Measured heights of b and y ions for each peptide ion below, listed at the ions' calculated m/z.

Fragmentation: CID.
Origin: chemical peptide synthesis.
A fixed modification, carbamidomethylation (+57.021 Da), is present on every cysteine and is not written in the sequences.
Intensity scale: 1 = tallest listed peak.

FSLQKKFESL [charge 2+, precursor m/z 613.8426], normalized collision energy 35
496.792; 1.000 "y8^2+"
751.435; 0.763 "y6"
504.779; 0.729 "b8^2+"
540.308; 0.729 "y9^2+"
879.493; 0.559 "y7"
548.295; 0.491 "b9^2+"
623.340; 0.441 "y5"
604.345; 0.424 "b5"
732.440; 0.373 "b6"
1008.551; 0.356 "b8"
992.578; 0.237 "y8"
440.250; 0.220 "y7^2+"
476.250; 0.203 "b4"
495.245; 0.203 "y4"
235.108; 0.169 "b2"
219.134; 0.153 "y2"
348.177; 0.085 "y3"
312.174; 0.068 "y5^2+"
366.724; 0.068 "b6^2+"
1079.609; 0.068 "y9"
302.676; 0.034 "b5^2+"
376.221; 0.034 "y6^2+"
1095.583; 0.034 "b9"

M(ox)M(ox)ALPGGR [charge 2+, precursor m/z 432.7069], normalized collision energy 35
386.215; 1.000 "y4"
570.336; 0.440 "y6"
479.199; 0.410 "b4"
499.299; 0.300 "y5"
295.078; 0.220 "b2"
366.115; 0.220 "b3"
193.611; 0.070 "y4^2+"
289.162; 0.040 "y3"
359.189; 0.030 "y7^2+"
717.371; 0.030 "y7"
576.252; 0.010 "b5"

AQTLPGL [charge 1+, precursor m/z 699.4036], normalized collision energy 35
414.235; 1.000 "b4"
286.176; 0.634 "y3"
301.151; 0.232 "b3"
568.309; 0.159 "b6"
500.308; 0.098 "y5"
399.260; 0.073 "y4"
200.103; 0.049 "b2"
511.287; 0.049 "b5"

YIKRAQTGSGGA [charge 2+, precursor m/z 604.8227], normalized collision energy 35
466.749; 1.000 "y10^2+"
523.291; 0.630 "y11^2+"
760.446; 0.610 "b6"
932.491; 0.600 "y10"
561.351; 0.530 "b4"
804.396; 0.360 "y9"
560.299; 0.320 "b11^2+"
449.199; 0.300 "y6"
503.277; 0.280 "b9^2+"
531.788; 0.270 "b10^2+"
577.258; 0.200 "y7"
632.388; 0.180 "b5"
861.494; 0.180 "b7"
431.251; 0.130 "b7^2+"
277.155; 0.120 "b2"
648.295; 0.120 "y8"
918.516; 0.110 "b8"
348.151; 0.080 "y5"
204.098; 0.070 "y3"
291.130; 0.040 "y4"
380.727; 0.040 "b6^2+"
1005.548; 0.040 "b9"
1062.569; 0.040 "b10"
402.702; 0.030 "y9^2+"
1045.575; 0.030 "y11"
405.250; 0.020 "b3"
459.761; 0.010 "b8^2+"

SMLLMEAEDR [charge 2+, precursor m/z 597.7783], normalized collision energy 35
750.309; 1.000 "y6"
863.393; 0.540 "y7"
619.268; 0.510 "y5"
332.164; 0.420 "b3"
976.477; 0.400 "y8"
445.248; 0.320 "b4"
490.226; 0.310 "y4"
488.742; 0.230 "y8^2+"
576.288; 0.230 "b5"
219.080; 0.180 "b2"
419.188; 0.180 "y3"
705.331; 0.160 "b6"
776.368; 0.110 "b7"
290.146; 0.090 "y2"
905.411; 0.070 "b8"
1020.438; 0.030 "b9"
554.262; 0.020 "y9^2+"
175.119; 0.010 "y1"

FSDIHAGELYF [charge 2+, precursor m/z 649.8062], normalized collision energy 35
567.267; 1.000 "b10^2+"
970.463; 0.700 "b9"
1133.526; 0.460 "b10"
329.150; 0.330 "y2"
857.379; 0.220 "b8"
485.735; 0.170 "b9^2+"
1064.505; 0.090 "y9"
600.278; 0.080 "b5"
671.315; 0.080 "b6"
836.394; 0.070 "y7"
350.135; 0.060 "b3"
300.642; 0.050 "b5^2+"
442.234; 0.050 "y3"
699.335; 0.050 "y6"
463.219; 0.040 "b4"
628.298; 0.040 "y5"
576.272; 0.030 "y10^2+"
728.336; 0.030 "b7"
949.478; 0.030 "y8"
1151.537; 0.030 "y10"
235.108; 0.020 "b2"
571.276; 0.020 "y4"
429.193; 0.010 "b8^2+"
532.756; 0.010 "y9^2+"

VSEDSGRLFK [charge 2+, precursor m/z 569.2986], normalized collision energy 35
519.764; 1.000 "y9^2+"
707.420; 0.450 "y6"
476.248; 0.330 "y8^2+"
822.447; 0.270 "y7"
991.484; 0.270 "b9"
951.489; 0.180 "y8"
844.416; 0.130 "b8"
431.177; 0.120 "b4"
620.388; 0.120 "y5"
411.727; 0.110 "y7^2+"
354.214; 0.100 "y6^2+"
1038.521; 0.080 "y9"
731.332; 0.070 "b7"
187.108; 0.060 "b2"
294.181; 0.060 "y2"
407.265; 0.040 "y3"
422.712; 0.020 "b8^2+"
496.246; 0.020 "b9^2+"
316.150; 0.010 "b3"
518.209; 0.010 "b5"
563.366; 0.010 "y4"

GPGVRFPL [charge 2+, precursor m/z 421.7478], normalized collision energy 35
688.414; 1.000 "y6"
532.324; 0.720 "y4"
356.200; 0.630 "b7^2+"
614.341; 0.560 "b6"
393.237; 0.520 "y7^2+"
229.155; 0.420 "y2"
376.223; 0.300 "y3"
467.272; 0.240 "b5"
155.081; 0.200 "b2"
311.171; 0.180 "b4"
631.393; 0.140 "y5"
212.103; 0.120 "b3"
711.394; 0.080 "b7"
344.711; 0.070 "y6^2+"
307.674; 0.040 "b6^2+"
132.102; 0.030 "y1"
266.666; 0.020 "y4^2+"

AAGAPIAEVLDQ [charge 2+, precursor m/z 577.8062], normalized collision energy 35
893.509; 1.000 "b10"
681.357; 0.837 "b8"
474.256; 0.744 "y4"
262.103; 0.535 "y2"
780.425; 0.488 "b9"
1008.536; 0.419 "b11"
375.187; 0.349 "y3"
552.314; 0.326 "b7"
884.472; 0.256 "y8"
481.277; 0.233 "b6"
603.298; 0.233 "y5"
674.336; 0.233 "y6"
271.140; 0.093 "b4"

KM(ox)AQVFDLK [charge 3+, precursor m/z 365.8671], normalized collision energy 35
522.292; 1.000 "y4"
287.655; 0.510 "b5^2+"
475.233; 0.500 "b4"
261.650; 0.410 "y4^2+"
238.120; 0.300 "b4^2+"
621.361; 0.260 "y5"
375.224; 0.250 "y3"
574.302; 0.240 "b5"
347.175; 0.190 "b3"
260.197; 0.180 "y2"
418.702; 0.180 "b7^2+"
311.184; 0.140 "y5^2+"
410.732; 0.050 "y7^2+"
147.113; 0.030 "y1"
130.602; 0.020 "y2^2+"
276.138; 0.020 "b2"
484.250; 0.010 "y8^2+"

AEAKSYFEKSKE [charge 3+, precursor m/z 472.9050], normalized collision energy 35
608.814; 1.000 "y10^2+"
635.327; 0.260 "b11^2+"
463.716; 0.210 "b8^2+"
573.295; 0.210 "y9^2+"
399.195; 0.120 "b7^2+"
509.248; 0.120 "y8^2+"
465.732; 0.110 "y7^2+"
201.087; 0.100 "b2"
571.280; 0.100 "b10^2+"
491.282; 0.090 "y4"
620.325; 0.080 "y5"
650.314; 0.070 "b6"
400.219; 0.060 "b4"
487.251; 0.060 "b5"
673.335; 0.060 "y11^2+"
384.200; 0.050 "y6^2+"
148.060; 0.040 "y1"
363.187; 0.040 "y3"
527.764; 0.040 "b9^2+"
200.613; 0.030 "b4^2+"
276.155; 0.030 "y2"
767.393; 0.030 "y6"
797.383; 0.030 "b7"
1017.489; 0.030 "y8"
246.145; 0.010 "y4^2+"
272.124; 0.010 "b3"
926.425; 0.010 "b8"

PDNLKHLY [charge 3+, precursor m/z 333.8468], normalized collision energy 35
409.730; 1.000 "b7^2+"
182.081; 0.606 "y1"
451.740; 0.525 "y7^2+"
295.165; 0.394 "y2"
353.188; 0.293 "b6^2+"
440.214; 0.172 "b4"
394.227; 0.141 "y6^2+"
213.087; 0.121 "b2"
327.130; 0.081 "b3"
568.309; 0.071 "b5"
432.224; 0.061 "y3"
560.319; 0.040 "y4"
705.368; 0.020 "b6"
280.663; 0.010 "y4^2+"

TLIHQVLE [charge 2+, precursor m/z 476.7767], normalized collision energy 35
805.493; 1.000 "b7"
692.409; 0.580 "b6"
403.250; 0.410 "b7^2+"
261.145; 0.390 "y2"
148.060; 0.230 "y1"
738.414; 0.190 "y6"
215.139; 0.090 "b2"
346.708; 0.040 "b6^2+"
465.282; 0.040 "b4"
625.330; 0.040 "y5"
328.223; 0.020 "b3"
369.711; 0.020 "y6^2+"
426.253; 0.020 "y7^2+"
488.271; 0.020 "y4"
593.341; 0.020 "b5"
360.213; 0.010 "y3"

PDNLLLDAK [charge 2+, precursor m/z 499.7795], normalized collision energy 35
781.409; 1.000 "b7"
218.150; 0.760 "y2"
786.472; 0.680 "y7"
559.345; 0.670 "y5"
446.261; 0.410 "y4"
901.499; 0.380 "y8"
327.130; 0.270 "b3"
333.177; 0.270 "y3"
672.429; 0.250 "y6"
440.214; 0.230 "b4"
213.087; 0.210 "b2"
553.298; 0.210 "b5"
666.382; 0.150 "b6"
852.446; 0.050 "b8"
147.113; 0.040 "y1"
393.740; 0.020 "y7^2+"